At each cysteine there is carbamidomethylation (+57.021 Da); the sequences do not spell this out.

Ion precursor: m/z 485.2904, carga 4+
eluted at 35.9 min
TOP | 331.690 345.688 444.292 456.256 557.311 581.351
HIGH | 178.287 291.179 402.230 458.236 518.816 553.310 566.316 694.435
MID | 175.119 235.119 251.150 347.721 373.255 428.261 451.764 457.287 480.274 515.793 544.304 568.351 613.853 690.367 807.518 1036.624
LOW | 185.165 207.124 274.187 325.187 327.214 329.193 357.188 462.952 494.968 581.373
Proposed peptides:
  RGIEPHLVGATILHAVVR, 99%
Modifications: none
Molecular formula: C87H148N28O22
Calculated mass: 1937.1323 Da
Mass error: +0.1 ppm
Share of listed intensity explained: 81%
Organism: Escherichia coli
Neutral mass: 1937.132 Da
Residues the ladder does not order: R1-I3
Assignments:
- y1, 175.119
- int. PH-CO, 207.124
- int. PH, 235.119
- int. HL, 251.150
- y2, 274.187
- y5++, 291.179
- b3, 327.214
- b6++, 345.688
- y6++, 347.721
- y3, 373.255
- b7++, 402.230
- a4, 428.261
- y4, 444.292
- b8++, 451.764
- b4, 456.256
- b9++, 480.274
- y14+++, 494.968
- b10++, 515.793
- y10++, 518.816
- b5, 553.310
- b11-H2O++, 557.311
- b11++, 566.316
- y11++, 568.351
- y5, 581.351
- b12-H2O++, 613.853
- b6, 690.367
- y6, 694.435
- y7, 807.518
- y10, 1036.624

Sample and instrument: In terms of species, the sample is from Escherichia coli. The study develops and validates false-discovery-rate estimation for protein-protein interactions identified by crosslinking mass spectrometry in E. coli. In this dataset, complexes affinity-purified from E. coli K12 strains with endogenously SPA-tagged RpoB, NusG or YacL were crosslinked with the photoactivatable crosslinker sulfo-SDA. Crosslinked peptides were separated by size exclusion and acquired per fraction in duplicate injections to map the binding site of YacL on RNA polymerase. Experimental condition: run type: fraction series; strain: K12; material: affinity pull-down eluate from cell lysate; genotype: SPA-tagged nusG; treatment: anti-FLAG pull-down, bait NusG; extract: sulfo-SDA crosslinked tryptic peptides, peptide size exclusion fraction; fraction: SEC fraction 08. Peptides were produced with trypsin as the protease. Acquisition was done on Orbitrap Fusion Lumos.